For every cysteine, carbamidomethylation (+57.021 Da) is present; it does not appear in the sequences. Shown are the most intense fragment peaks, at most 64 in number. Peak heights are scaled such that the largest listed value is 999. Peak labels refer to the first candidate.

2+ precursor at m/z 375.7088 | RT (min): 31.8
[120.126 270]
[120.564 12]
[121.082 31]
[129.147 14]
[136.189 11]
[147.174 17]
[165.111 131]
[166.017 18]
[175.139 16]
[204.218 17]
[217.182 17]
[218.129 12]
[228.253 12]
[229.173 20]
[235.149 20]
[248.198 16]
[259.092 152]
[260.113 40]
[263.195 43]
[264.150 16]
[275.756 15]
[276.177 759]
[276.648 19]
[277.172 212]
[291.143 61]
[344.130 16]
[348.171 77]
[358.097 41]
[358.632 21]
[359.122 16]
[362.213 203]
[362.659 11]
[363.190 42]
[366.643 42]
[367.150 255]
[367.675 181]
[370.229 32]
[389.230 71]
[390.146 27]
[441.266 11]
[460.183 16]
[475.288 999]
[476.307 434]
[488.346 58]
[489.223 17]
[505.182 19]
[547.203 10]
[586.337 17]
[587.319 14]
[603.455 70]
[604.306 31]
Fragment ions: y4 (362.21) | y5 +I (475.29) | b3 +FQI (389.23) | b6 +GSA (604.31) | y6-NH3 (586.34)
Call: FQIGSAK, 40%; else FQLASGK, 20%
Precursor neutral mass: 749.403 Da

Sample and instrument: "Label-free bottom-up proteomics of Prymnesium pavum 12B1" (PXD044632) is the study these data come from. organism=Prymnesium parvum. Conditions of this sample: strain: 12B1; material: lyophilized cell pellet; extract: tryptic peptides (urea/SDS lysate). Proteins were digested with trypsin. Recorded with CID fragmentation (instrument: Orbitrap Fusion).